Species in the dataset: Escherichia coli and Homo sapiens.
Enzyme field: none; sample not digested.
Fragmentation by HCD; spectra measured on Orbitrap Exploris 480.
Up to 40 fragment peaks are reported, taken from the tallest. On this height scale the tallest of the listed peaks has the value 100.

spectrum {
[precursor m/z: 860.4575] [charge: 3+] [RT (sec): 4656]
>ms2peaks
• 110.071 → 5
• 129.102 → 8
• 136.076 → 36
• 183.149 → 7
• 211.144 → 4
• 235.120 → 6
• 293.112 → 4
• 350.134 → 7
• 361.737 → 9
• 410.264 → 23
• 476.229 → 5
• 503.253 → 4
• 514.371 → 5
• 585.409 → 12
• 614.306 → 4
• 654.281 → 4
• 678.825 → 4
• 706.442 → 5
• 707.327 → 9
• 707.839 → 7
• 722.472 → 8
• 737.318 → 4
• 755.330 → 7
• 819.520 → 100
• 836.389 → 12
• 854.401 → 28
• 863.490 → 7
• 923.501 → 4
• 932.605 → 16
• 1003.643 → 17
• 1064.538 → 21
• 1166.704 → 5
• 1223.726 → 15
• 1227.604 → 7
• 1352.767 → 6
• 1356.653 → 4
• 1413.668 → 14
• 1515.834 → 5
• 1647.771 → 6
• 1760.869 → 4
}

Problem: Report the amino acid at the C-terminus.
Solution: L/I, that is, leucine or isoleucine.

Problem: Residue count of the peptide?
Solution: Residue count: 24.

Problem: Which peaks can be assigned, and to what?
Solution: 514.37 y4, 585.41 y5, 722.47 y6, 361.74 y6++, 819.52 y7, 410.26 y7++, 932.61 y8, 1003.64 y9, 1166.70 y10, 1223.73 y11, 1352.77 y12, 1515.83 y13, 863.49 y15++, 654.28 b7, 755.33 b8, 854.40 b9, 476.23 b10++, 1064.54 b11, 1227.60 b12, 614.31 b12++, 1356.65 b13, 678.83 b13++, 1413.67 b14, 1647.77 b16, 737.32 b8-H2O, 836.39 b9-H2O, 183.15 int(PI-CO), 211.14 int(PI), 235.12 int(PH), 293.11 int(YE), 350.13 int(YEG), 503.25 int(PIYE), 110.07 H immonium, 136.08 Y immonium

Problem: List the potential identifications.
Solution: SGDGVTHTVPIYEGYALPHAILRL
ID confidence: 99%
Also possible: nothing close

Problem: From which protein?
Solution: Actin, cytoplasmic 2 (ACTG1, P63261, Homo sapiens), residues 155 to 178; the same sequence is also encoded elsewhere (other genes: 1).

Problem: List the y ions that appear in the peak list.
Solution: y4, y5, y6, y7, y8, y9, y10, y11, y12, y13 and y15.